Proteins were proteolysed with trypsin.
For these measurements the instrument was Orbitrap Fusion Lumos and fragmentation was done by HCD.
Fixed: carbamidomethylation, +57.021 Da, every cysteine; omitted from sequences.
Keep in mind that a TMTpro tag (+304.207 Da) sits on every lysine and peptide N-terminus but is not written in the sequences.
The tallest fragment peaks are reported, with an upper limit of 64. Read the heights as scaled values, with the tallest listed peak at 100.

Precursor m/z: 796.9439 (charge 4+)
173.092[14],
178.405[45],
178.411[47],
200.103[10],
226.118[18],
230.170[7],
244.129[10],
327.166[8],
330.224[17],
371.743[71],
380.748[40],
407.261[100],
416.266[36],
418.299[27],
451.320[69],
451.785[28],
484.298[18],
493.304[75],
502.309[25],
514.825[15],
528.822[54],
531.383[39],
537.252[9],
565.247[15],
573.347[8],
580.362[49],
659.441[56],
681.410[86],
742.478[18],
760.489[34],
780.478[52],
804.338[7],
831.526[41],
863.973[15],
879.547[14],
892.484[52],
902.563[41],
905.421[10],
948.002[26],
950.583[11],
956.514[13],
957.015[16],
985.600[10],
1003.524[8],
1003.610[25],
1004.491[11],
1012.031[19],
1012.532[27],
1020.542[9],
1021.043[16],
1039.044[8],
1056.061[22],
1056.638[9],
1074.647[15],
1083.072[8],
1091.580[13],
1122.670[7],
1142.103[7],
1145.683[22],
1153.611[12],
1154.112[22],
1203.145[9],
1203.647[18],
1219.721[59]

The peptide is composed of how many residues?
Its length is 26 residues.

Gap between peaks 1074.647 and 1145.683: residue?
A difference of 71.036 is observed; it matches alanine (A), residue mass 71.037.

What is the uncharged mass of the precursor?
The m/z less the proton mass (1.00728), all multiplied by 4, is 3183.746 Da.

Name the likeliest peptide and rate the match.
LLQTAATAAQQGGQANHPTAAVVTEK - 99%

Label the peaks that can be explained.
173.092 [internal TA], 200.103 [internal AQ], 226.118 [internal TAA-H2O], 244.129 [internal TAA], 418.299 [b1], 451.320 [y1], 502.309 [y7-H2O^2], 531.383 [b2], 580.362 [y2], 659.441 [b3], 681.410 [y3], 742.478 [b4-H2O], 760.489 [b4], 780.478 [y4], 831.526 [b5], 863.973 [y14^2], 879.547 [y5], 892.484 [y15^2], 902.563 [b6], 948.002 [y16-NH3^2], 950.583 [y6], 956.514 [y16^2], 957.015 [y16^2 M+1], 985.600 [b7-H2O], 1003.610 [b7], 1012.031 [y17-NH3^2], 1012.532 [y17-NH3^2 M+1], 1020.542 [y17^2], 1021.043 [y17^2 M+1], 1056.061 [y18^2], 1056.638 [b8-H2O], 1074.647 [b8], 1083.072 [y19-NH3^2], 1091.580 [y19^2], 1122.670 [y8], 1142.103 [y20^2], 1145.683 [b9], 1153.611 [b21^2], 1154.112 [b21^2 M+1], 1203.145 [b22^2], 1203.647 [b22^2 M+1], 1219.721 [y9]

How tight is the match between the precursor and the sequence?
By calculation the m/z is 796.9447, which means an error of -1.0 ppm.

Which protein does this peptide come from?
Signal transducer and activator of transcription 3 (STAT3, P40763), residues 115 to 140.

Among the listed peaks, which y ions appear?
y1, y2, y3, y4, y5, y6, y8, y9, y14, y15, y16, y17, y18, y19 and y20.

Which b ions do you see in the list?
b1, b2, b3, b4, b5, b6, b7, b8, b9, b21 and b22.